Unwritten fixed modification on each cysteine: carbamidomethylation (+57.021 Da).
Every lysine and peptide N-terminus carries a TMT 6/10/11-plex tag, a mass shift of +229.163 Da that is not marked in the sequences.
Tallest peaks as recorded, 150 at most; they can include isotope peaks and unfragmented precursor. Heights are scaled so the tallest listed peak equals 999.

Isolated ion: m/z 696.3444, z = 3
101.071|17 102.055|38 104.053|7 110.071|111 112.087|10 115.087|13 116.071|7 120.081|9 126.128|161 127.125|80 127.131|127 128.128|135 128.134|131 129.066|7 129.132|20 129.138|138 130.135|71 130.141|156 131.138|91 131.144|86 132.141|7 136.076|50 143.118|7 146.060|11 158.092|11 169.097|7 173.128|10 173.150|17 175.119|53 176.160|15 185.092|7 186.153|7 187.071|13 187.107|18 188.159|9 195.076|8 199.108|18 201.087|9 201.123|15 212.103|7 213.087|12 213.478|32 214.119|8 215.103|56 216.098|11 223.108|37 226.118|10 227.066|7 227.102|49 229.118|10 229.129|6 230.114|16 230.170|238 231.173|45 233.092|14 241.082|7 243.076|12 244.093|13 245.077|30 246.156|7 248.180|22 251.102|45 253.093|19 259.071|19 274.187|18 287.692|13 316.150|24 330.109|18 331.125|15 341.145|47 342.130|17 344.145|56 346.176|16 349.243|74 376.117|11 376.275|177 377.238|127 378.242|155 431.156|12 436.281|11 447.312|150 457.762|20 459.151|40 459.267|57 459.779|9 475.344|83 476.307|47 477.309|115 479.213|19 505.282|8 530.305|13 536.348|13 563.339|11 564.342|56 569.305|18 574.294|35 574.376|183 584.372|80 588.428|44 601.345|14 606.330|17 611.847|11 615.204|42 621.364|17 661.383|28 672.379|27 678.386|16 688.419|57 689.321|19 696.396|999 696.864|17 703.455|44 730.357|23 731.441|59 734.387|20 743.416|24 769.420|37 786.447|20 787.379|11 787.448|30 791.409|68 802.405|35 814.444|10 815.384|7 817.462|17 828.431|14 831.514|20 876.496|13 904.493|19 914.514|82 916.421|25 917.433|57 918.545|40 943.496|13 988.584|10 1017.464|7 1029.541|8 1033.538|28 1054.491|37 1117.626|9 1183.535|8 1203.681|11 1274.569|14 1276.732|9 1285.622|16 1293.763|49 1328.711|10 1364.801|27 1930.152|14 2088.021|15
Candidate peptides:
  STSTQGLEHDLDDVNAR (fairly confident)
Molecular formula: C82[13C]4H140N25[15N]O34
Calculated monoisotopic mass: 2086.0130 Da
Bonds covered: 13 of 16
Precursor neutral mass: 2086.011 Da
Order not fixed by the main ion series: S1-S3, V14-N15
Fragment matches: imm. Q (101.071), imm. E (102.055), imm. H (110.071), imm. R-NH3 (112.087), reporter ion (126.128), reporter ion (127.125), reporter ion (127.131), reporter ion (128.128), reporter ion (128.134), reporter ion (129.132), reporter ion (129.138), reporter ion (130.135), reporter ion (130.141), reporter ion (131.138), reporter ion (131.144), reporter ion isotope (132.141), y1-NH3 (158.092), y1 (175.119), y2-NH3 (229.129), intact tag (230.170), intact tag isotope (231.173), y2 (246.156), y4 (459.267), b3 (505.282), y5 (574.294), b4 (606.330), y6 (689.321), b5 (734.387), b6 (791.409), y7 (802.405), a7 (876.496), b7 (904.493), y8 (917.433), b8 (1033.538), y9 (1054.491), y10 (1183.535), b10 (1285.622)

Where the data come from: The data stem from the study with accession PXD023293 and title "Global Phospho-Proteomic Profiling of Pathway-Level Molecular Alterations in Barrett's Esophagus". The sample originates from Homo sapiens. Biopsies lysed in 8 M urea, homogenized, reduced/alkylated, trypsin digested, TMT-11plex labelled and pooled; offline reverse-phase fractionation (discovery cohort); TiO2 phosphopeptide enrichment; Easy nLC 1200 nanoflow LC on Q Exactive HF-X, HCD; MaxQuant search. Protein digestion was performed with trypsin. For these measurements the instrument was Q Exactive HF-X. Fragment m/z values are singly charged equivalents where a charge could be assigned, and as recorded otherwise.